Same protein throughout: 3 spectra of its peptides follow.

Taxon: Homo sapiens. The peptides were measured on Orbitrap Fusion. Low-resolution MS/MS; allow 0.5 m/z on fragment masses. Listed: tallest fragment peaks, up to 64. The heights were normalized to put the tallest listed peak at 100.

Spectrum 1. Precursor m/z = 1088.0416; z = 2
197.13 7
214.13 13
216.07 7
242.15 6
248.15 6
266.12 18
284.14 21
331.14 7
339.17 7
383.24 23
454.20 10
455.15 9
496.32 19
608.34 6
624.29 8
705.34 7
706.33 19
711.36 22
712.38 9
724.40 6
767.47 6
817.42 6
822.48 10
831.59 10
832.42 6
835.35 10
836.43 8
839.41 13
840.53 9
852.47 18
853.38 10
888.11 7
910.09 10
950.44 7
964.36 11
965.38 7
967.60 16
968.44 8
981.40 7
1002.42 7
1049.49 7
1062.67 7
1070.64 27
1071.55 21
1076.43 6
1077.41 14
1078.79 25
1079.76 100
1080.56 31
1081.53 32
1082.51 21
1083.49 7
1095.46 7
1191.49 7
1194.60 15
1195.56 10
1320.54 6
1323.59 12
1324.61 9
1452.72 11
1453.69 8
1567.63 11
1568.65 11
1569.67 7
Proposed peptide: QLDDK[Label:13C(6)15N(2)]DEEINQQSQLVEK[Label:13C(6)15N(2)], near certain, 99%
Peak labels:
a2 214.13
b2 242.15
y2-H2O 266.12
y2 284.14
b3-H2O 339.17
y3 383.24
b4-H2O 454.20
y4 496.32
b5 608.34
y5 624.29
b6-H2O 705.34
b6-NH3 706.33
y6 711.36
y6 isotope 712.38
y7-NH3 822.48
b7-NH3 835.35
y7 839.41
b7 or y14^2 852.47
y15^2 910.09
y8-NH3 950.44
b8-NH3 964.36
b8-NH3 isotope 965.38
y8 or y16^2 967.60
b8 981.40
b9-H2O 1076.43
b9-NH3 1077.41
y9 1081.53
y9 isotope 1082.51
b10-NH3 1191.49
y10 1194.60
y10 isotope 1195.56
y11 1323.59
y11 isotope 1324.61
y12 1452.72
y12 isotope 1453.69
y13 1567.63
y13 isotope 1568.65

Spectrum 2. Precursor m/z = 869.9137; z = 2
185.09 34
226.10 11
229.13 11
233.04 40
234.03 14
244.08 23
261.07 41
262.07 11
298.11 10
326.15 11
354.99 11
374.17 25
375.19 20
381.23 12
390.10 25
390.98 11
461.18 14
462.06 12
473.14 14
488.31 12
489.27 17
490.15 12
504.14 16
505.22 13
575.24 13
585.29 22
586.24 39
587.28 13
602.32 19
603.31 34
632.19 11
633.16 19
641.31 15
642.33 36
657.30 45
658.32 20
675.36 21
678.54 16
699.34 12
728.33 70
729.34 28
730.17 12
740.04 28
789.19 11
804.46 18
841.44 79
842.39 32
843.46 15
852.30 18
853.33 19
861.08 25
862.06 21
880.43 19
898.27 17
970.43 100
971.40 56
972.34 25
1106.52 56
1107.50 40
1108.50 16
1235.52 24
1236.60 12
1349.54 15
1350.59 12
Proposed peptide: MEENEK[Label:13C(6)15N(2)]ELAAC[Carbamidomethyl]QLR[Label:13C(6)15N(4)], near certain, 99%
Peak labels:
y1 185.09
a2 233.04
b2 261.07
y2 298.11
b3 390.10
b4 504.14
y4 586.24
y4 isotope 587.28
b5 633.16
y5 657.30
y5 isotope 658.32
y11^2 675.36
y6 728.33
y6 isotope 729.34
y12^2 740.04
y13^2 804.46
y7 841.44
y7 isotope 842.39
prec-H2O^2 861.08
b7 898.27
y8 970.43
y8 isotope 971.40
y9 1106.52
y9 isotope 1107.50
y10 1235.52
y10 isotope 1236.60
y11 1349.54
y11 isotope 1350.59

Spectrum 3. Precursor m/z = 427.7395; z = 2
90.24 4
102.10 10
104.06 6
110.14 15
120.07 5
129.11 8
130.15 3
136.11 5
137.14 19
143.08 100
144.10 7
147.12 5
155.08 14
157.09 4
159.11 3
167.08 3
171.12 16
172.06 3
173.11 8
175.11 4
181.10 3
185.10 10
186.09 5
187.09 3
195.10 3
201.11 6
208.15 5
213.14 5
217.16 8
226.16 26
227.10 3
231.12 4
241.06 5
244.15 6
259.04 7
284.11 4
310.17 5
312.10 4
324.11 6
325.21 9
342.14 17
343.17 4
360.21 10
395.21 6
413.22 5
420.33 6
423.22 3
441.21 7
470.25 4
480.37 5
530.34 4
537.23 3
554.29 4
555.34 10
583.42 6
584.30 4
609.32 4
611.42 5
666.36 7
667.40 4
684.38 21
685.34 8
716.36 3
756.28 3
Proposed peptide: GLEETVAK[Label:13C(6)15N(2)], near certain, 99%
Peak labels:
y1-H2O 137.14
a2 143.08
y1 155.08
b2 171.12
y2-H2O 208.15
y2 226.16
y3 325.21
b5 530.34
y5 555.34
y6-H2O 666.36
y6 684.38
y6 isotope 685.34

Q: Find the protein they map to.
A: Kinesin-1 heavy chain (KIF5B, P33176).

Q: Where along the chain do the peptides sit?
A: QLDDKDEEINQQSQLVEK (431-448), MEENEKELAACQLR (622-635), GLEETVAK (784-791).

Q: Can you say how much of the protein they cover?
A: In residues: 40 of 963, or 4%.